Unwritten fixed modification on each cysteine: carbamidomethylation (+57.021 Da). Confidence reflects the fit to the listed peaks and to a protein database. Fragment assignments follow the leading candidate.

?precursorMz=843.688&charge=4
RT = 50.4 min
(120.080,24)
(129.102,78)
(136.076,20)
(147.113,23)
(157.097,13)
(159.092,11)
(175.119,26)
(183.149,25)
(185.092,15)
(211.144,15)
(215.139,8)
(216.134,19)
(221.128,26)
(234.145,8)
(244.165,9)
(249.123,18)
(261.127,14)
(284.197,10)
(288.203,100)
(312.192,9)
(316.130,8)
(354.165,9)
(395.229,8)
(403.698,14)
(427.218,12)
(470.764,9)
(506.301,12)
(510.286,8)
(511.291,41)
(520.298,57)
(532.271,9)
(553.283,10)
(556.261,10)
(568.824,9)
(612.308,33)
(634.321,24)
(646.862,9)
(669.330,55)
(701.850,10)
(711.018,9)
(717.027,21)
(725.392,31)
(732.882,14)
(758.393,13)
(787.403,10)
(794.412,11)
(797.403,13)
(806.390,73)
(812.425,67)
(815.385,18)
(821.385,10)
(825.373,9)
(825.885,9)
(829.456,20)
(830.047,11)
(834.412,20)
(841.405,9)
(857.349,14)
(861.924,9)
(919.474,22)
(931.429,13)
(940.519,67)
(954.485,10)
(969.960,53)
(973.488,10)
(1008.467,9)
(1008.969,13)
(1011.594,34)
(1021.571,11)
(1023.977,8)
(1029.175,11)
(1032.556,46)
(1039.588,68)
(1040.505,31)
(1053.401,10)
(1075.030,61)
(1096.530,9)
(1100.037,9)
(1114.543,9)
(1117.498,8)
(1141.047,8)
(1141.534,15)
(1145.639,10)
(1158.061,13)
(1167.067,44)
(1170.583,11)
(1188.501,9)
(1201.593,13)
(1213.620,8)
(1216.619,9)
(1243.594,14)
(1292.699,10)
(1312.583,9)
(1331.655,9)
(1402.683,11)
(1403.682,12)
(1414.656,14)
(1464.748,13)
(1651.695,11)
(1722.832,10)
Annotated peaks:
175.119: y1 +R
288.203: y2 +L
532.271: y4 +ED
669.330: y5 +H
806.390: y6 +H
403.698: y6(2+)
919.474: y7 +I
1032.556: y8 +L
1145.639: y9 +I
1292.699: y10 +F
646.862: y10(2+)
1464.748: y12 +GD
732.882: y12(2+)
797.403: y13(2+) +E
1722.832: y14 +E
861.924: y14(2+)
969.960: y16(2+) +TD
1075.030: y18(2+) +PL
717.027: y18(3+)
1167.067: y20(2+) +PS
612.308: b6
725.392: b7 +L
812.425: b8 +S
940.519: b9 +K
470.764: b9(2+)
1039.588: b10 +V
520.298: b10(2+)
568.824: b11(2+) +P
954.485: b18(2+)
1040.505: b20(2+) +GD
1170.583: b22(2+) +FI
1158.061: y20-H2O(2+)
794.412: b8-H2O
1021.571: b10-H2O
511.291: b10-H2O(2+)
1011.594: a10
157.097: PS-CO internal
183.149: PL-CO internal
185.092: PS internal
211.144: PL internal
215.139: LT internal
216.134: SK internal
312.192: PLT internal
395.229: PSPL internal
427.218: PLTD internal
556.261: PLTDE internal
120.080: immonium F
Best candidate: SGRPVDLSKVPSPLTDEEGDFILIHHEDLR (secure, 99%)
Mods: none
Explained intensity: 64%
From protein: Coiled-coil and C2 domain-containing protein 1B (CC2D1B, Q5T0F9)
Position in protein: 582-611

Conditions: In terms of species, the sample is from Homo sapiens. Conditions of this sample: clinical group: histologically normal; time: fetal; material: testis; extract: basic reversed-phase peptide fractionation; method: basic reversed-phase fractionation, LTQ Orbitrap Elite; fraction: 09. Protease: trypsin. Precursors were fragmented using HCD.